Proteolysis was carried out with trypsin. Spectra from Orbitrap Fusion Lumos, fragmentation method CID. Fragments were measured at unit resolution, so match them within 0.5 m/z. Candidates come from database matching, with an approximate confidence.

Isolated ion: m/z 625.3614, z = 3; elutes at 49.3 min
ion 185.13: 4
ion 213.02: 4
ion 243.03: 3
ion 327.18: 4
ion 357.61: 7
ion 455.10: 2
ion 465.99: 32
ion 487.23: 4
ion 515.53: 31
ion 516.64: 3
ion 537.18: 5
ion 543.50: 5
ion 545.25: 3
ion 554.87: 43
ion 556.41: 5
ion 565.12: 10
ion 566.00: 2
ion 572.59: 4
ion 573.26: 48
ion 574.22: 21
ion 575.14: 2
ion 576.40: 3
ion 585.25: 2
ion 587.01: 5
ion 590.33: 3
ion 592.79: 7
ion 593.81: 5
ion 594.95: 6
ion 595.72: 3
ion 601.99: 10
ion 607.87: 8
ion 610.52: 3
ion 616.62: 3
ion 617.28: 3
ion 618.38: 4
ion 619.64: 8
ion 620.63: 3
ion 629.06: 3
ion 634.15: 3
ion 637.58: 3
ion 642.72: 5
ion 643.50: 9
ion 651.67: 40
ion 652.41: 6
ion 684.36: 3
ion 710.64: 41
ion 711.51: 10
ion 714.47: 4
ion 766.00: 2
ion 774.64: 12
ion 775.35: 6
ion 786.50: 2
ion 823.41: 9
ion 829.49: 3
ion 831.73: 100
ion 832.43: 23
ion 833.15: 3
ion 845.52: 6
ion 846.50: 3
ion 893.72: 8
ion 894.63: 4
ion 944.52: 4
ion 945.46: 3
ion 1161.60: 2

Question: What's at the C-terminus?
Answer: Arginine (R)

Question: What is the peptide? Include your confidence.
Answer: VINQYQVVK(+229.16)PTAER
Match confidence: 0.99

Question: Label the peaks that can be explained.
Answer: 831.73 [y12++] | 573.26 [y5] | 554.87 [y12+++] | 710.64 [y10++] | 651.67 [b9++] | 465.99 [y6++] | 515.53 [y7++] | 574.22 [y5 iso1] | 774.64 [y11++] | 565.12 [y8++] | 619.64 [p-H2O+++] | 845.52 [b7] | 213.02 [b2] | 618.38 [b5] | 944.52 [b8] | 185.13 [a2] | 327.18 [b3] | 629.06 [y9++] | 846.50 [b7 iso1]